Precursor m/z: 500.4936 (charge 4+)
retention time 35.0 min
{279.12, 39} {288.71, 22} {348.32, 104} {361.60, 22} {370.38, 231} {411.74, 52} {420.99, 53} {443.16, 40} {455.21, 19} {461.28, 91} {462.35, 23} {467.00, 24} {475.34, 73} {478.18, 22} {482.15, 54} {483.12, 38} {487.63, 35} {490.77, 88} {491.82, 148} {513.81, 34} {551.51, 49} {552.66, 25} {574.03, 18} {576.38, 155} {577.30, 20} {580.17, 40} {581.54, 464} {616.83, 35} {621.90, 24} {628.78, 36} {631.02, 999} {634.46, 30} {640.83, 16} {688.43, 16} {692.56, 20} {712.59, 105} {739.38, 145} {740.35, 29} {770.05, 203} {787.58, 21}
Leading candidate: GIHGEHTESVGGVYDISNK
Posterior probability: 0.99
Formula: C85H131N25O31; Error: +0.5 ppm; Intensity explained: 71%; Observed mass: 1997.945 Da
Interpreted peaks:
348.32  y3
370.38  y6++
461.28  y4
462.35  y4 M+1
576.38  y5
577.30  y5 M+1
581.54  b12++
631.02  b13++
634.46  y12++
712.59  b14++
739.38  y6
740.35  y6 M+1
770.05  b15++

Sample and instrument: The sample is from Magallana gigas. Experimental condition: material: gill mitochondria. Enzymatic digestion was performed using trypsin. The fragments were produced by CID. MS2 resolution: low (0.5 m/z tolerance).